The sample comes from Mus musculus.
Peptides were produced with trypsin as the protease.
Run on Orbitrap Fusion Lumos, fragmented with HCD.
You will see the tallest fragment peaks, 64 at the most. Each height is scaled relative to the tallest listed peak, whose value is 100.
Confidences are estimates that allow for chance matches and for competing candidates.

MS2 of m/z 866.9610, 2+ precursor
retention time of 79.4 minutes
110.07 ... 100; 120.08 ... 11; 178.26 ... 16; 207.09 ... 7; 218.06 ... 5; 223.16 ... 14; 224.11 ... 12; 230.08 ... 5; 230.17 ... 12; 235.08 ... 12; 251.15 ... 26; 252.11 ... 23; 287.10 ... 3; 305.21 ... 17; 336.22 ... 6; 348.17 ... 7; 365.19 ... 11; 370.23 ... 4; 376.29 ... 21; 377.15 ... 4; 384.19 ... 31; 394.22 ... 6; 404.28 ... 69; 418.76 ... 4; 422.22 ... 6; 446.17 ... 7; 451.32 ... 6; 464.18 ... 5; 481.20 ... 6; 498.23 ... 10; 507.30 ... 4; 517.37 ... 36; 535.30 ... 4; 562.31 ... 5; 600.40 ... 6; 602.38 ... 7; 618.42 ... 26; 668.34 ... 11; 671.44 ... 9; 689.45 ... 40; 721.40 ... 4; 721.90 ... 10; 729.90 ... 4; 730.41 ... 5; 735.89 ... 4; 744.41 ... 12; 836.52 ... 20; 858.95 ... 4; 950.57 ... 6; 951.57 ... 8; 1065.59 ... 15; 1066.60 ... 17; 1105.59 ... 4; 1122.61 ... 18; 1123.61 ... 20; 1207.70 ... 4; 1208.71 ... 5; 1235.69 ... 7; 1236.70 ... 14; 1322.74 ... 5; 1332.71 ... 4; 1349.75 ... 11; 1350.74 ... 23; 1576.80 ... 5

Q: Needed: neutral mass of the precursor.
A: Neutral mass = 2 × (m/z − 1.00728) = 1731.907 Da.

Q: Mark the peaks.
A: 110.07 = imm(H), 404.28 = b1, 689.45 = b4, 517.37 = b2, 384.19 = y3, 251.15 = int. HL, 618.42 = b3, 252.11 = int. NH, 376.29 = a1, 836.52 = b5, 1123.61 = b8 isotope, 1122.61 = b8, 1066.60 = b7 isotope, 305.21 = cleaved tag, 1065.59 = b7, 223.16 = int. HL-CO, 224.11 = int. NH-CO, 365.19 = int. LNH, 120.08 = imm(F), 668.34 = y6, 1349.75 = b10, 498.23 = y4, 671.44 = b4-H2O, 1235.69 = b9, 950.57 = b6, 481.20 = y4-NH3, 600.40 = b3-H2O, 422.22 = int. GLNH, 230.08 = int. ND, 1208.71 = a9 isotope, 1332.71 = b10-NH3, 377.15 = int. FND, 1207.70 = a9, 1105.59 = b8-NH3, 287.10 = int. NDG

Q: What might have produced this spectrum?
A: (+304.21)-VITAFNDGLNHLD (99%)